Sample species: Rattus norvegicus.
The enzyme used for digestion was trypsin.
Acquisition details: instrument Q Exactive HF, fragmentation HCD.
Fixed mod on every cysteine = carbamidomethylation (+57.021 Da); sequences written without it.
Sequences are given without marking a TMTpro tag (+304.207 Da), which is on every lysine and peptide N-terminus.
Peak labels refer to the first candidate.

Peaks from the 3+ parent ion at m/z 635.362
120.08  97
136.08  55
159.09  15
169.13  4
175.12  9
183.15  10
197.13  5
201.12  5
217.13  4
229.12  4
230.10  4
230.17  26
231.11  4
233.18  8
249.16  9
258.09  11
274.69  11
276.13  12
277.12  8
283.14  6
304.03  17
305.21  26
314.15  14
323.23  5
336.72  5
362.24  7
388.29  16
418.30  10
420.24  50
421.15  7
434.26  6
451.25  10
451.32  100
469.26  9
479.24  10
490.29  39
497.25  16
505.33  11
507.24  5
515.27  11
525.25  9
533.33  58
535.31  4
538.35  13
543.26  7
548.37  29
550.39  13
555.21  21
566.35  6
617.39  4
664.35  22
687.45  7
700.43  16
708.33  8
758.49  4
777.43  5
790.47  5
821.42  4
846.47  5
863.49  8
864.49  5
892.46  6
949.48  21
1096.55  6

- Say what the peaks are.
  451.32 y1 | 548.37 y2 | 274.69 y2++ | 434.26 b1 | 535.31 b2 | 664.35 b3 | 777.43 b4 | 892.46 b5 | 949.48 b6 | 1096.55 b7 | 120.08 immonium F | 305.21 tag ion

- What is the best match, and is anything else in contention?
  1. ETEIN[+0.9840]GFLFPK (99%)

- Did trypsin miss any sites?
  Count: 0.

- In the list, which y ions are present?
  y1 and y2.

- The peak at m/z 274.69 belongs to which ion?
  m/z 274.69 is labelled y2++, which refers to the last 2 residues (PK), charge 2+.